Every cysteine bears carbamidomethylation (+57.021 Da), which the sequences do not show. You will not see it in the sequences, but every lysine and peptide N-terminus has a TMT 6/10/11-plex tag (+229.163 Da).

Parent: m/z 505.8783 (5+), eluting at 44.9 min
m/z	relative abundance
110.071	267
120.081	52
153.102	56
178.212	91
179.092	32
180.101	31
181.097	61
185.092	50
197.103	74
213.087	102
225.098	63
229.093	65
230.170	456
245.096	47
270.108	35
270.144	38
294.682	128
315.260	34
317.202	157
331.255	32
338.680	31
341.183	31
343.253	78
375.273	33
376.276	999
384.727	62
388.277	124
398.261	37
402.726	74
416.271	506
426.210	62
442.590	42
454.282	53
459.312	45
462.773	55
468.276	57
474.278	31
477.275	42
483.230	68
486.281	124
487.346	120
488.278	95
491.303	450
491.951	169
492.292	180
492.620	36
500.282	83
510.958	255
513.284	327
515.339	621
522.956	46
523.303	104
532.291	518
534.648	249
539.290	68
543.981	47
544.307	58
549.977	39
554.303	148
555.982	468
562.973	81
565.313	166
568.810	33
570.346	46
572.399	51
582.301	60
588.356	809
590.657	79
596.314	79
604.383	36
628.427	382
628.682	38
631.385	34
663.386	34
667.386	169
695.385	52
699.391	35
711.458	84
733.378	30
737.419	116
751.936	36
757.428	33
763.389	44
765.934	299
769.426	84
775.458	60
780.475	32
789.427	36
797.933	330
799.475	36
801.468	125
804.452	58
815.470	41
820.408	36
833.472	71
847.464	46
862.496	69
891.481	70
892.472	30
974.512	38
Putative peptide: SVVLM[+15.9949]SHLGRPDGVPM[+15.9949]PDK, probability 0.99
Elemental formula: C104[13C]8H187N27[15N]2O32S2; Matched intensity: 60%; Bonds covered: 14 of 18; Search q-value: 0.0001; Protein: Phosphoglycerate kinase 1 (Pgk1, P09411); Location: 57-75; Protein's organism: Mus musculus; Order not fixed by the main ion series: L8-R10, P11-D12, P15-M16
Labelled peaks:
m/z 110.071: Imm-H
m/z 185.092: int PD-CO
m/z 197.103: int SH-CO
m/z 213.087: int PD
m/z 225.098: int SH
m/z 230.170: cleaved tag
m/z 245.096: int PM[+15.9949]
m/z 270.108: int PDG
m/z 294.682: y3++
m/z 317.202: b1
m/z 376.276: y1
m/z 388.277: a2
m/z 398.261: b2-H2O
m/z 416.271: b2
m/z 426.210: int GRPD
m/z 442.590: b10+++
m/z 474.278: y2-NH3
m/z 487.346: a3
m/z 491.303: y2
m/z 500.282: b7++
m/z 513.284: b12+++
m/z 515.339: b3
m/z 532.291: b13+++
m/z 565.313: b14+++
m/z 570.346: y3-H2O
m/z 588.356: y3
m/z 628.427: b4
m/z 663.386: b10++
m/z 711.458: b5-CH4SO
m/z 769.426: b12++
m/z 775.458: b5
m/z 789.427: b13-NH3++
m/z 797.933: b13++
m/z 847.464: b14++
m/z 862.496: b6

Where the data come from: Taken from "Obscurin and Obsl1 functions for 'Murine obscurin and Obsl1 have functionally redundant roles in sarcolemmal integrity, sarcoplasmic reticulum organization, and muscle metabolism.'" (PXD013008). This sample is of Mus musculus origin. Sample conditions: run type: fraction series; material: tibialis anterior muscle. Proteolysis: trypsin. Instrument = LTQ Orbitrap Elite; fragmentation = HCD.